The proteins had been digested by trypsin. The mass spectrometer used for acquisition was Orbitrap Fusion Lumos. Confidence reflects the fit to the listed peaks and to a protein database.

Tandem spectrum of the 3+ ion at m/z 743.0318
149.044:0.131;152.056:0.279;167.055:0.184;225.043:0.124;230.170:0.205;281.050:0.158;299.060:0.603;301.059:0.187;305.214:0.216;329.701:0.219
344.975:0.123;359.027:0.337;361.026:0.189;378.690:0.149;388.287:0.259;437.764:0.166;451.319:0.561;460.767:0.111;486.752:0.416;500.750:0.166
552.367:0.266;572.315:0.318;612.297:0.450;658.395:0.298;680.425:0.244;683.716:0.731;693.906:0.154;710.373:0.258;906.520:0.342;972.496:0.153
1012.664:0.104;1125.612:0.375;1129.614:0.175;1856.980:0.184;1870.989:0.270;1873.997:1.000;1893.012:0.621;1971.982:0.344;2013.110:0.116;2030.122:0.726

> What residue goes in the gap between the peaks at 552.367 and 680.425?
The spacing of 128.058 matches glutamine (Q), whose residue mass is 128.059.

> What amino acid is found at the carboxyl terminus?
Lysine, symbol K.

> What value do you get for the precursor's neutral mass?
2226.074 Da [(m/z − 1.00728) × 3].

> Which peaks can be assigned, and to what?
451.319	y1+
612.297	b8-H3PO4++
906.520	y5+
658.395	b3-H3PO4+
552.367	y2+
710.373	precursor-H3PO4+++
680.425	y3+
329.701	b3-H3PO4++
305.214	tag ion
1129.614	y8-H3PO4+
500.750	b5++
378.690	b3++

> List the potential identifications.
[TMTpro]-QRS[Phospho]PFPGS[Phospho]PEQTK[TMTpro]
Probability: 0.99

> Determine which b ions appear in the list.
b3 and b5.